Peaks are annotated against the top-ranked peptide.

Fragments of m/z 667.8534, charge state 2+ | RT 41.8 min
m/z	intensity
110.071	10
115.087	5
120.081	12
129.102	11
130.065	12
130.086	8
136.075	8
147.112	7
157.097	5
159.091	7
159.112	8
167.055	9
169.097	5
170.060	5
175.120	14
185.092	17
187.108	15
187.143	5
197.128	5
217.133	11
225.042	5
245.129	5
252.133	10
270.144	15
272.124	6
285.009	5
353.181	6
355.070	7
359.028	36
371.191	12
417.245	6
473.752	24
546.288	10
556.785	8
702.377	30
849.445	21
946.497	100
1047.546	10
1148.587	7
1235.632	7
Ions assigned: 120.081 -> imm. F, 129.102 -> GV-CO internal, 157.097 -> GV internal, 159.112 -> a2, 169.097 -> b2-H2O, 175.120 -> y1, 187.108 -> b2, 217.133 -> PF-CO internal, 245.129 -> PF internal, 270.144 -> b3-H2O, 371.191 -> b4-H2O, 417.245 -> y3, 473.752 -> y8²⁺, 546.288 -> y4, 702.377 -> y6, 849.445 -> y7, 946.497 -> y8, 1047.546 -> y9, 1148.587 -> y10, 1235.632 -> y11
Best candidate: VSTTPFGVELER
Assignment confidence: 99%
Next best: none
PTMs: none | Precursor error: +3.3 ppm | Bonds covered: 9 of 11

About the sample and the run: Digested with trypsin. Instrument used: Q Exactive. Fragmentation used: HCD.